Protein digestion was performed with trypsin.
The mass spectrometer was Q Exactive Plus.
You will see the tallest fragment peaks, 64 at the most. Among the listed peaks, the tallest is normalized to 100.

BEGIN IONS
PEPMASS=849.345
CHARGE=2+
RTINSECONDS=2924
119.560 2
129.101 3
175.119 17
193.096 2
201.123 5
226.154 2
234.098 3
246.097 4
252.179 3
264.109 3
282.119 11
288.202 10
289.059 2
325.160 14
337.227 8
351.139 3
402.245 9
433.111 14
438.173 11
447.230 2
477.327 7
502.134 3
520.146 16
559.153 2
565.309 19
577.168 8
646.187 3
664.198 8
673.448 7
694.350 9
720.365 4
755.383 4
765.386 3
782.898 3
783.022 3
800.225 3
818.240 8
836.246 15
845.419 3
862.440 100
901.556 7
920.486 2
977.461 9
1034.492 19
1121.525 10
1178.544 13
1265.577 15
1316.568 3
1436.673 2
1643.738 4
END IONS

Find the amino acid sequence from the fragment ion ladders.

The neutral mass is 1696.675 Da for the 2+ precursor at m/z 849.345.

Take water plus a proton (19.018) as the start and read the y series from the C-terminus:
y1 175.119: +156.101 = R
y2 288.202: +113.083 = L/I
y3 402.245: +114.043 = N
y4 565.309: +163.064 = Y
y5 694.350: +129.041 = E
y6 765.386: +71.036 = A
y7 862.440: +97.054 = P
y8 977.461: +115.021 = D
y9 1034.492: +57.031 = G
y10 1121.525: +87.033 = S
y11 1178.544: +57.019 = G
y12 1265.577: +87.033 = S
The whole peptide (MH+) lies 432.11 above the last y ion, matching an unresolved gap

b series | from N-terminus | start H+ (1.007):
b? 282.119: +281.112 = an unresolved gap
b? 433.111: +150.992 = C(+47.98)
b? 520.146: +87.035 = S
b? 577.168: +57.022 = G
b? 664.198: +87.030 = S
b? 836.246: +172.048 = a gap that may be D + G (this step gives no order)

Result: <gap 281.112>C[+47.9847]SGSGDPAEYNLR, incomplete where a mass is shown. L = Leu or Ile.

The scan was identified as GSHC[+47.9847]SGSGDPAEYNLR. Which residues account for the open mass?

GSH weighs 281.112, for the gap of 281.112.
Whole peptide: calculated 1696.675 Da, measured 1696.675.

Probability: 90%
Interpreted peaks: [(175.119, "y(1)"), (264.109, "b(3)-H2O"), (282.119, "b(3)"), (288.202, "y(2)"), (289.059, "internal HC[+47.9847]"), (402.245, "y(3)"), (433.111, "b(4)"), (502.134, "b(5)-H2O"), (520.146, "b(5)"), (559.153, "b(6)-H2O"), (565.309, "y(4)"), (577.168, "b(6)"), (646.187, "b(7)-H2O"), (664.198, "b(7)"), (694.350, "y(5)"), (765.386, "y(6)"), (818.240, "b(9)-H2O"), (836.246, "b(9)"), (845.419, "y(7)-NH3"), (862.440, "y(7)"), (977.461, "y(8)"), (1034.492, "y(9)"), (1121.525, "y(10)"), (1178.544, "y(11)"), (1265.577, "y(12)")]